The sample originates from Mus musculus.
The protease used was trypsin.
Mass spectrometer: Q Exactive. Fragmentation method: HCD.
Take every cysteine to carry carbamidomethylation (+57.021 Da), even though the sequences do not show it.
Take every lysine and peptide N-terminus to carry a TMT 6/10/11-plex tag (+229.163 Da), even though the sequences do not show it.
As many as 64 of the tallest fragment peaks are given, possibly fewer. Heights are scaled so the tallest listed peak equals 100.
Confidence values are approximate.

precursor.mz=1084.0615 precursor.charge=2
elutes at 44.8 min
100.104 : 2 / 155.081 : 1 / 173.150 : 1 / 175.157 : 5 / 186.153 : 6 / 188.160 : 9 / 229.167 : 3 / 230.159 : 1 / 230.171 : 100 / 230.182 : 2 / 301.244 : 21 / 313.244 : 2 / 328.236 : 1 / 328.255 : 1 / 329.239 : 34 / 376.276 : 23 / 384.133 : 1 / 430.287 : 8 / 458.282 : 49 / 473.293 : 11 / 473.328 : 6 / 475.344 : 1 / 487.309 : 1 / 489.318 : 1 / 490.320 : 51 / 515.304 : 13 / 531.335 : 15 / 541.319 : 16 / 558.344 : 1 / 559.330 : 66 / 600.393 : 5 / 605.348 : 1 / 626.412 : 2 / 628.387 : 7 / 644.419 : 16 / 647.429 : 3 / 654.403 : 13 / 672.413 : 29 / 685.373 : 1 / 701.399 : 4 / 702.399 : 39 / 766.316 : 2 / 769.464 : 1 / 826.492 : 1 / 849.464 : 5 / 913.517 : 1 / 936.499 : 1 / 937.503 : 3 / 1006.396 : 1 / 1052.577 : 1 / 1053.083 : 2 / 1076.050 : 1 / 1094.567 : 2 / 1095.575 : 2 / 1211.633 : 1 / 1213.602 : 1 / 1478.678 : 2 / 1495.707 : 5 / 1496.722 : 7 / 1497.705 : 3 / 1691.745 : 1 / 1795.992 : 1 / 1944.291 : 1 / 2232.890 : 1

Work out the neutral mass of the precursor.
2166.108 Da, calculated as (m/z − 1.00728) × 2.

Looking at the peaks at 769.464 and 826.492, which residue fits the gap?
The peaks are 57.028 apart, matching glycine (G) with residue mass 57.021.

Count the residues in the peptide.
Its length is 16 residues.

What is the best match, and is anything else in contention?
VETLPGSCGTSFPDNK
ID confidence: very strong

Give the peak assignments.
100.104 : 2 n/a / 155.081 : 1 int. PG / 173.150 : 1 n/a / 175.157 : 5 n/a / 186.153 : 6 n/a / 188.160 : 9 n/a / 229.167 : 3 n/a / 230.159 : 1 n/a / 230.171 : 100 intact tag / 230.182 : 2 n/a / 301.244 : 21 a1+ / 313.244 : 2 n/a / 328.236 : 1 n/a / 328.255 : 1 n/a / 329.239 : 34 b1+ / 376.276 : 23 y1+ / 384.133 : 1 n/a / 430.287 : 8 a2+ / 458.282 : 49 b2+ / 473.293 : 11 y2-NH3+ / 473.328 : 6 n/a / 475.344 : 1 n/a / 487.309 : 1 n/a / 489.318 : 1 n/a / 490.320 : 51 y2+ / 515.304 : 13 n/a / 531.335 : 15 a3+ / 541.319 : 16 b3-H2O+ / 558.344 : 1 n/a / 559.330 : 66 b3+ / 600.393 : 5 n/a / 605.348 : 1 y3+ / 626.412 : 2 n/a / 628.387 : 7 n/a / 644.419 : 16 a4+ / 647.429 : 3 n/a / 654.403 : 13 b4-H2O+ / 672.413 : 29 b4+ / 685.373 : 1 y4-NH3+ / 701.399 : 4 n/a / 702.399 : 39 y4+ / 766.316 : 2 n/a / 769.464 : 1 b5+ / 826.492 : 1 b6+ / 849.464 : 5 y5+ / 913.517 : 1 b7+ / 936.499 : 1 y6+ / 937.503 : 3 n/a / 1006.396 : 1 n/a / 1052.577 : 1 n/a / 1053.083 : 2 n/a / 1076.050 : 1 n/a / 1094.567 : 2 y8+ / 1095.575 : 2 y8+ isotope / 1211.633 : 1 n/a / 1213.602 : 1 b10-H2O+ / 1478.678 : 2 y12-NH3+ / 1495.707 : 5 y12+ / 1496.722 : 7 y12+ isotope / 1497.705 : 3 n/a / 1691.745 : 1 n/a / 1795.992 : 1 n/a / 1944.291 : 1 n/a / 2232.890 : 1 n/a

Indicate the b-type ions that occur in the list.
b1, b2, b3, b4, b5, b6 and b7.

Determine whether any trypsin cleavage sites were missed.
None present.

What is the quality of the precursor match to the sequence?
The expected m/z is 1084.0589, making the error +2.4 ppm.